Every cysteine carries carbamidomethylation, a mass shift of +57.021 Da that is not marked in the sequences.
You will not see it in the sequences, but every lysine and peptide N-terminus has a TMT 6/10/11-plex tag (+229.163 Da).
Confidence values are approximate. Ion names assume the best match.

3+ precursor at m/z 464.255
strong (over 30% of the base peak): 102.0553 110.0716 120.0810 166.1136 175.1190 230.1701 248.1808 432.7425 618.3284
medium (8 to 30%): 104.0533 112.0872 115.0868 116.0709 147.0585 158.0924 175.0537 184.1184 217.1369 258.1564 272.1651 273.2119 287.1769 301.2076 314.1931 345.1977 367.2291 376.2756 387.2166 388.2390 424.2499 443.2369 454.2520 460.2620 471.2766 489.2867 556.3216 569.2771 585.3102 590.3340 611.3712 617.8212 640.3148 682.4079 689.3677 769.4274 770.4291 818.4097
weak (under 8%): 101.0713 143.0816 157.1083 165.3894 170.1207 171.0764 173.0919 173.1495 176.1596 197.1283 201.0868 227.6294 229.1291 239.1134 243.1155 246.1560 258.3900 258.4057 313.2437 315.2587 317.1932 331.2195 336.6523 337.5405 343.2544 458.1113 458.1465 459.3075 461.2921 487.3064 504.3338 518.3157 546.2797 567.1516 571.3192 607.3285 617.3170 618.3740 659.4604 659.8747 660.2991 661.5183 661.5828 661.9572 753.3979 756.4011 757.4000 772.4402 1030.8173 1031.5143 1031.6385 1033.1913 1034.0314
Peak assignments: 102.0553 is E immonium, 112.0872 is R-NH3 immonium, 157.1083 is y1-H2O, 158.0924 is y1-NH3, 166.1136 is y2++, 175.1190 is y1, 230.1701 is cleaved tag, 273.2119 is a1, 287.1769 is y4++, 301.2076 is b1, 314.1931 is y2-NH3, 331.2195 is y2, 387.2166 is y6++, 388.2390 is b2, 443.2369 is y3-NH3, 460.2620 is y3, 461.2921 is a3, 471.2766 is b3-H2O, 489.2867 is b3, 556.3216 is y4-NH3, 590.3340 is a4, 618.3284 is b4, 689.3677 is b5, 756.4011 is y6-NH3, 818.4097 is b6
Best hit: ASTEAELERR (0.99)
Modified residues: only the fixed ones; Share of listed intensity explained: 41%; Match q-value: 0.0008; Species: Mus musculus; Neutral mass: 1389.743 Da

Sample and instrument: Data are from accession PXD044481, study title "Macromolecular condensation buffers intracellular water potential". Sample from Mus musculus. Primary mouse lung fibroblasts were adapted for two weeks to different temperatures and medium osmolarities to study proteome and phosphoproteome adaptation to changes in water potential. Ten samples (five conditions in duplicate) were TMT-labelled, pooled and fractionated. The sample: material: primary lung fibroblasts; tmt channels: control, hypoosmotic, hyperosmotic, low temperature, high temperature (duplicates) mixed in one run. Enzyme used for proteolysis: trypsin. Recorded with HCD fragmentation (instrument: Q Exactive).